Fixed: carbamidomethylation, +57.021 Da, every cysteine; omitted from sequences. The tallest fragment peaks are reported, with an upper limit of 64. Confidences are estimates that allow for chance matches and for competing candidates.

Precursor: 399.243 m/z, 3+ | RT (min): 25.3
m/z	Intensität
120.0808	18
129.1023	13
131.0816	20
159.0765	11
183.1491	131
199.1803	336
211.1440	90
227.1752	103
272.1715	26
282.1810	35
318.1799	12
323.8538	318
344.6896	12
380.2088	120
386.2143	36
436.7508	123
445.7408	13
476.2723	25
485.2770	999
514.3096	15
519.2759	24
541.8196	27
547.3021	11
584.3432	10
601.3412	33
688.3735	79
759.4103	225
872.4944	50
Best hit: LLPLASSKNPR
Assignment confidence: secure
Elemental formula: C53H94N16O15
Bonds covered: 9 of 10
Residues the ladder does not order: P10-R11
Fragment annotation: 131.08 = AS-CO internal; 159.08 = AS internal; 183.15 = LP-CO internal; 199.18 = a2+; 211.14 = LP internal; 227.18 = b2+; 272.17 = y2+; 282.18 = PLA internal; 323.85 = y9+++; 344.69 = y6++; 380.21 = y7++; 386.21 = y3+; 436.75 = y8++; 476.27 = y9-H2O++; 485.28 = y9++; 514.31 = y4+; 541.82 = y10++; 584.34 = PLASSK internal; 601.34 = y5+; 688.37 = y6+; 759.41 = y7+; 872.49 = y8+

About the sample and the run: Experimental condition: run type: standard. The peptide ions were fragmented by HCD. The sample consists of synthetic peptides.